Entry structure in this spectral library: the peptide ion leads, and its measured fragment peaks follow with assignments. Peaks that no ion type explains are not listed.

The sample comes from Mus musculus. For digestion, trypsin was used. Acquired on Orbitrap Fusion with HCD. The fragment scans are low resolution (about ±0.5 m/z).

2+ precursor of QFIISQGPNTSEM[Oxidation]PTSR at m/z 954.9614
248.16;243 = a2,
276.14;741 = b2,
371.15;242 = b3-H2O,
389.20;999 = b3,
460.31;638 = y4,
502.22;292 = b4,
589.37;244 = b5,
823.25;338 = y7,
946.09;977 = p-H2O++,
1135.48;864 = y10,
1192.52;901 = y11,
1193.54;539 = y11 M+1,
1320.62;380 = y12,
1407.64;664 = y13,
1408.61;504 = y13 M+1,
1520.67;458 = y14,
1521.70;269 = y14 M+1
Confidence: confident

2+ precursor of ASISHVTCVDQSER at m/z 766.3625
175.09;159 = y1,
254.16;107 = b3-H2O,
304.15;383 = y2,
468.28;197 = a5,
478.16;135 = b5-H2O,
496.26;291 = b5,
519.19;192 = y4,
587.31;334 = y10++,
595.20;371 = b6,
621.93;198 = y11-H2O++,
631.26;999 = y11++,
757.53;639 = p-H2O++,
836.29;208 = y7,
937.37;746 = y8,
938.44;316 = y8 M+1,
1036.43;425 = y9,
1037.39;213 = y9 M+1,
1173.55;177 = y10
Confidence: confident

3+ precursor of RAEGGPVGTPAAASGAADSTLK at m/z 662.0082
129.13;982 = a1 or y1-H2O,
284.53;277 = b6++,
413.38;329 = b9++,
471.20;328 = b5,
497.43;316 = b11++,
531.93;299 = y12++,
568.61;479 = b13++,
580.42;574 = y13++,
634.42;427 = y6,
762.47;568 = y8,
825.48;999 = b9,
826.43;338 = b9 M+1,
849.42;624 = y9,
850.49;358 = y9 M+1,
863.10;923 = b20++,
920.53;575 = y10,
991.56;345 = y11
Confidence: confident